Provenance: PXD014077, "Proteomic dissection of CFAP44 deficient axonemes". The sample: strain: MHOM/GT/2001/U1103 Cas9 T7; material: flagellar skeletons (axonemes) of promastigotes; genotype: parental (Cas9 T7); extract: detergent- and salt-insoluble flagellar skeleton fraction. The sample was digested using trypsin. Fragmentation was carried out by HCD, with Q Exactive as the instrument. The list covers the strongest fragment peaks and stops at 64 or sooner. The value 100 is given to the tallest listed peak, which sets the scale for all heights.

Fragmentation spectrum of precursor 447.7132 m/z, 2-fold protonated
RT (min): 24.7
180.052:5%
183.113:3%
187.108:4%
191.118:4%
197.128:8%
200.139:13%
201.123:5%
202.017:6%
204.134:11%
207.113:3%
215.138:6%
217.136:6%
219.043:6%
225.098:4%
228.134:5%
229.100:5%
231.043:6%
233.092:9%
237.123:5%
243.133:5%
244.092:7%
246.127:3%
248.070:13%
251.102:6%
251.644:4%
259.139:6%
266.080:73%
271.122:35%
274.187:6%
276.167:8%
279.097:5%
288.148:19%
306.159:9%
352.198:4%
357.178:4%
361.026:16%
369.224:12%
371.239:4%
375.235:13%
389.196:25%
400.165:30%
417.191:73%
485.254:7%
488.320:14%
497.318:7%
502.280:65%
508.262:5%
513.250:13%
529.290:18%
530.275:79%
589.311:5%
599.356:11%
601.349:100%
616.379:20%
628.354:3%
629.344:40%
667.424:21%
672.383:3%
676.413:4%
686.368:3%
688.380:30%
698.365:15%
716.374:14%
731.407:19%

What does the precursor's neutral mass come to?
Applying (m/z − 1.00728) × 2 yields 893.412 Da.

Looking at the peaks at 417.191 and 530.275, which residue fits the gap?
The two peaks differ by 113.084; this matches leucine or isoleucine (L/I), residue mass 113.084.

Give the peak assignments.
187.108 = internal-VS, 215.138 = internal-EI-CO, 243.133 = internal-EI, 248.070 = y2-H2O, 266.080 = y2, 271.122 = b2-NH3, 288.148 = b2, 389.196 = a3, 400.165 = b3-NH3, 417.191 = b3, 502.280 = a4, 513.250 = b4-NH3, 530.275 = b4, 601.349 = a5, 629.344 = b5, 688.380 = a6, 698.365 = b6-H2O, 716.374 = b6

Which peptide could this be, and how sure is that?
MREIVSC(cam), 0.95

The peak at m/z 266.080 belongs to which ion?
At m/z 266.080 the ion is y2, which denotes the last 2 residues (SC), charge 1+.

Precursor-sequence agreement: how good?
Computed m/z 447.7122, giving +2.2 ppm error.